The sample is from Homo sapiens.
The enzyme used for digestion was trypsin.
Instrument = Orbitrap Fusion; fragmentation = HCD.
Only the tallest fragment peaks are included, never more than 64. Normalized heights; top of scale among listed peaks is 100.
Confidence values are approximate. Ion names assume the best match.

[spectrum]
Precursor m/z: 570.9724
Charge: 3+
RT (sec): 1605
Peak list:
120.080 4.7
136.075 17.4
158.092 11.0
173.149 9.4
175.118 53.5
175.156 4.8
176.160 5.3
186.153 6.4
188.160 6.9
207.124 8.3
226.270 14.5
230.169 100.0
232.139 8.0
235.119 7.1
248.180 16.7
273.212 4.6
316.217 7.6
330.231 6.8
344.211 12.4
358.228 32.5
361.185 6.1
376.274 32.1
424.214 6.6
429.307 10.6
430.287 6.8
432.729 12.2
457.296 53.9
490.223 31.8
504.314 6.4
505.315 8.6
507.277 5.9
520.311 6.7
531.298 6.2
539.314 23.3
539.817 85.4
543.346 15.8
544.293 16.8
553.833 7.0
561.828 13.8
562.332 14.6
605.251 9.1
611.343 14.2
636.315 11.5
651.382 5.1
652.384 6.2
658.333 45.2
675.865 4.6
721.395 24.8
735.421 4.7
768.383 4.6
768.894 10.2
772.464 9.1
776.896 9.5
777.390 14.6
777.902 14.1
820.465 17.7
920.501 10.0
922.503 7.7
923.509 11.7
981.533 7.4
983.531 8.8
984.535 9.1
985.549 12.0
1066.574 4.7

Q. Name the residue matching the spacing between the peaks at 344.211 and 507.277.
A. A residue mass of 163.063, that of tyrosine (Y), matches the observed gap of 163.066.

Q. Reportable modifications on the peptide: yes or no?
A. Yes. Reportable: a TMT 6/10/11-plex tag on the N-terminus, a TMT 6/10/11-plex tag on K5 and deamidation on N6.

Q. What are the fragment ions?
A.
- 136.075: Y immonium
- 158.092: y1-NH3
- 175.118: y1
- 230.169: intact tag
- 316.217: a1
- 344.211: b1
- 361.185: y3
- 490.223: y4
- 507.277: b2
- 553.833: b5++
- 605.251: y5
- 611.343: b6++
- 636.315: b3
- 675.865: b7++
- 768.894: b9++

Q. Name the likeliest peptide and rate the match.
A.
1) (+229.16)-NYEIK(+229.16)N(+0.98)EADR [99%]

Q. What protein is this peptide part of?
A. Actin-related protein 2/3 complex subunit 3 (ARPC3, O15145), residues 57 to 66.

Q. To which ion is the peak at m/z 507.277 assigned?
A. Peak m/z 507.277 -> b2: the first 2 residues (NY), charge 1+.

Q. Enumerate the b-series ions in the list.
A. b1, b2, b3, b5, b6, b7 and b9.

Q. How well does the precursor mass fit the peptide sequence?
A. The computed m/z is 570.9736; the error is therefore -2.1 ppm.